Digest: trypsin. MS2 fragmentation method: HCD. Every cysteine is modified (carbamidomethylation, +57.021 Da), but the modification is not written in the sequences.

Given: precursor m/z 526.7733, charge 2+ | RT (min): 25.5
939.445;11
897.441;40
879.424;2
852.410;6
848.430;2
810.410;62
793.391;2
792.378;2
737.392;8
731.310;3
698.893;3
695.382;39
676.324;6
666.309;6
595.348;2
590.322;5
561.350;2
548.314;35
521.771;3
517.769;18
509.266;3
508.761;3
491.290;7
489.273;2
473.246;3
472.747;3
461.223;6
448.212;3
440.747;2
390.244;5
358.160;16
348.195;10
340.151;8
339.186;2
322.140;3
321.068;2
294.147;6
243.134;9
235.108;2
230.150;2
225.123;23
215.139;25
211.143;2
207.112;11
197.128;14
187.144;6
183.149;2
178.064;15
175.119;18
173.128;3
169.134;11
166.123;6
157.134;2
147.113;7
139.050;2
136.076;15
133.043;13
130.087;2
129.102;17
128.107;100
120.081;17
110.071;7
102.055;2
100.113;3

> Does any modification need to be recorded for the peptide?
Affirmative: acetylation on the N-terminus.

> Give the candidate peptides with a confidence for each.
(ac)-ISDFGTSKR (confidence 99%)

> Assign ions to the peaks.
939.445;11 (none)
897.441;40 (y8)
879.424;2 (y8-H2O)
852.410;6 (none)
848.430;2 (none)
810.410;62 (y7)
793.391;2 (none)
792.378;2 (none)
737.392;8 (none)
731.310;3 (none)
698.893;3 (none)
695.382;39 (y6)
676.324;6 (none)
666.309;6 (none)
595.348;2 (none)
590.322;5 (none)
561.350;2 (none)
548.314;35 (y5)
521.771;3 (none)
517.769;18 (p-H2O++)
509.266;3 (none)
508.761;3 (none)
491.290;7 (y4)
489.273;2 (none)
473.246;3 (none)
472.747;3 (none)
461.223;6 (none)
448.212;3 (none)
440.747;2 (none)
390.244;5 (y3)
358.160;16 (b3)
348.195;10 (y6++)
340.151;8 (b3-H2O)
339.186;2 (y6-H2O++)
322.140;3 (none)
321.068;2 (none)
294.147;6 (none)
243.134;9 (b2)
235.108;2 (none)
230.150;2 (none)
225.123;23 (b2-H2O)
215.139;25 (a2)
211.143;2 (none)
207.112;11 (none)
197.128;14 (none)
187.144;6 (none)
183.149;2 (none)
178.064;15 (none)
175.119;18 (y1)
173.128;3 (none)
169.134;11 (none)
166.123;6 (none)
157.134;2 (none)
147.113;7 (none)
139.050;2 (none)
136.076;15 (none)
133.043;13 (none)
130.087;2 (none)
129.102;17 (none)
128.107;100 (a1)
120.081;17 (Imm-F)
110.071;7 (none)
102.055;2 (none)
100.113;3 (none)

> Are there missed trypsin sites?
1 left uncut: after K8.

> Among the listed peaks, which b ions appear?
b2 and b3.

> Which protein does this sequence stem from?
Mitogen-activated protein kinase kinase kinase 15 (MAP3K15, Q6ZN16), residues 790 to 798 (other genes whose proteins hold it: 2).

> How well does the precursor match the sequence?
From the calculated m/z, 526.7722, an error of +2.1 ppm follows.